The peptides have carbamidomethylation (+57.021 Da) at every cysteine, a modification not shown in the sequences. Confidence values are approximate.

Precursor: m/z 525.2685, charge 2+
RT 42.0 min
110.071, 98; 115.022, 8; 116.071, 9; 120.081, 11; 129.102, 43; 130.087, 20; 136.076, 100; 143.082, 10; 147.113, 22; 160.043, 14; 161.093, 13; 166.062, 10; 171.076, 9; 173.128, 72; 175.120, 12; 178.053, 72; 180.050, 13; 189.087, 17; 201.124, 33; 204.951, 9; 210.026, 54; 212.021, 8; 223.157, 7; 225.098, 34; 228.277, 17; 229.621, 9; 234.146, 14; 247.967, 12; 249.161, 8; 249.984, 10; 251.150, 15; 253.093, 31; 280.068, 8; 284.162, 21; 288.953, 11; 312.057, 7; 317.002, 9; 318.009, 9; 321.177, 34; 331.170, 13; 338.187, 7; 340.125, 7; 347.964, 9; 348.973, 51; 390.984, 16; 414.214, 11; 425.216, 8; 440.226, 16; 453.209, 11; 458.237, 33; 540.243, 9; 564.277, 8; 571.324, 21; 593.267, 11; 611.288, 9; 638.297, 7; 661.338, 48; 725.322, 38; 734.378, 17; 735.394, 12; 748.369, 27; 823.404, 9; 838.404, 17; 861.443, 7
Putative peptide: STLSPGCLSK - 99%
Modifications: only the fixed ones | Intensity explained: 20% | Bond coverage: 6 of 9 | Measured neutral mass: 1048.522 Da | Residues whose order the peaks leave open: S1-T2, G6-L8
Fragment annotation: 129.102 (y1-H2O); 130.087 (y1-NH3); 147.113 (y1); 161.093 (a2); 171.076 (b2-H2O); 189.087 (b2); 234.146 (y2); 284.162 (b3-H2O); 331.170 (y6++); 564.277 (y5); 661.338 (y6); 748.369 (y7); 861.443 (y8)

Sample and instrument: This one is from Temnothorax nylanderi. The sample was digested using trypsin. MS/MS on Q Exactive HF, fragmentation by HCD.